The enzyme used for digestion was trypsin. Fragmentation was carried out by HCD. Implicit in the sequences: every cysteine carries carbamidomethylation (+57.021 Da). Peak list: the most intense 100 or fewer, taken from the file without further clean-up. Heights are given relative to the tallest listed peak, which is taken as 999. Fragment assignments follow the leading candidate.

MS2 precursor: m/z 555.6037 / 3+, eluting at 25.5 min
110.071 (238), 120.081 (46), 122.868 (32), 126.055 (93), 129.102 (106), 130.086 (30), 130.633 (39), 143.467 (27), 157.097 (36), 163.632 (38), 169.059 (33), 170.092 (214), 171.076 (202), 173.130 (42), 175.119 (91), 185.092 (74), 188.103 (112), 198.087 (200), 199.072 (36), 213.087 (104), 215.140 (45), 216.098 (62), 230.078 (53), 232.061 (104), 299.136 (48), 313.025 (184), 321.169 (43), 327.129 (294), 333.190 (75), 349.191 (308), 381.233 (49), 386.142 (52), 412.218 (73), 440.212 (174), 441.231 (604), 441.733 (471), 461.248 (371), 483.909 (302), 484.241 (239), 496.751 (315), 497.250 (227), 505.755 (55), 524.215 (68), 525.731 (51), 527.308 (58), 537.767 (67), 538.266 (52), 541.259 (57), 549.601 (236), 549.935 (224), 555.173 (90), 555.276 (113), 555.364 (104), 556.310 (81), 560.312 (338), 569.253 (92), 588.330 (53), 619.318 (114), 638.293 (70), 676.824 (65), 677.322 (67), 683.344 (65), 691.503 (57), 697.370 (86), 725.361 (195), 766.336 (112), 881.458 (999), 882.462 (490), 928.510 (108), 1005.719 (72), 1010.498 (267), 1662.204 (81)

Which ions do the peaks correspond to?
110.071	imm. H
157.097	internal-SP-CO
175.119	y1
185.092	internal-SP
188.103	a2
198.087	b2-H2O
199.072	b2-NH3
213.087	internal-PD
216.098	b2
230.078	internal-DN
327.129	internal-PDN
333.190	y3
349.191	y6²⁺
440.212	internal-PDNL
441.231	y8²⁺
441.733	y8²⁺ 13C
461.248	y4
483.909	y13³⁺
484.241	y13³⁺ 13C
496.751	y9-H2O²⁺
497.250	y9-H2O²⁺ 13C
505.755	y9²⁺
524.215	b5-H2O
549.601	parent-H2O³⁺
549.935	parent-H2O³⁺ 13C
560.312	y5
569.253	internal-PDNLE
619.318	y11²⁺
676.824	y12²⁺
677.322	y12²⁺ 13C
697.370	y6
725.361	y13²⁺
766.336	b7-H2O
881.458	y8
882.462	y8 13C
1010.498	y9

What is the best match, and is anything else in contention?
QSPDNLEPSHVQASR (very strong)